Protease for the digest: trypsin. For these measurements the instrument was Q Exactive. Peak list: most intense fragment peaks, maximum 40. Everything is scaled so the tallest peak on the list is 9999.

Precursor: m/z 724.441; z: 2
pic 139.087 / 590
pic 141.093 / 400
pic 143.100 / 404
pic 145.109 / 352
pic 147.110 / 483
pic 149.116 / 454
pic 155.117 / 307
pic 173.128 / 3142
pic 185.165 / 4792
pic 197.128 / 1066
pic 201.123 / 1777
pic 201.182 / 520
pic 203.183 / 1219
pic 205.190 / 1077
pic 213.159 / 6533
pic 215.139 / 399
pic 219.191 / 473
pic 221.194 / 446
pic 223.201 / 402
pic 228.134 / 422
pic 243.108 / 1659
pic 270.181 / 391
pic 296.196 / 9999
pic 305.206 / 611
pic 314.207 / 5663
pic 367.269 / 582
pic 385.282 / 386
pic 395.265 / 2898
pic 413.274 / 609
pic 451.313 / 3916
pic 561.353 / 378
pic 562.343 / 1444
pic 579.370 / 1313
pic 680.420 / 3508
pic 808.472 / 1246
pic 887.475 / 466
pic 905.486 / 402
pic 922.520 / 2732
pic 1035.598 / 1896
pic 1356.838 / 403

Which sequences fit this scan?
VLTVINQTQK[+304.2054]
Chance of being right: 99%
Other possibilities: none

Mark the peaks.
int(TV-CO) (173.128) | a2 (185.165) | int(LT-H2O) (197.128) | int(TV) (201.123) | b2 (213.159) | int(LT) (215.139) | int(IN) (228.134) | int(NQ) (243.108) | b3-H2O (296.196) | b3 (314.207) | b4-H2O (395.265) | b4 (413.274) | y1 (451.313) | y2-NH3 (562.343) | y2 (579.370) | y3 (680.420) | y4 (808.472) | y5-NH3 (905.486) | y5 (922.520) | y6 (1035.598)

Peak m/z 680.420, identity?
The ion at m/z 680.420 is y3, corresponding to the last 3 residues (TQK), charge 1+.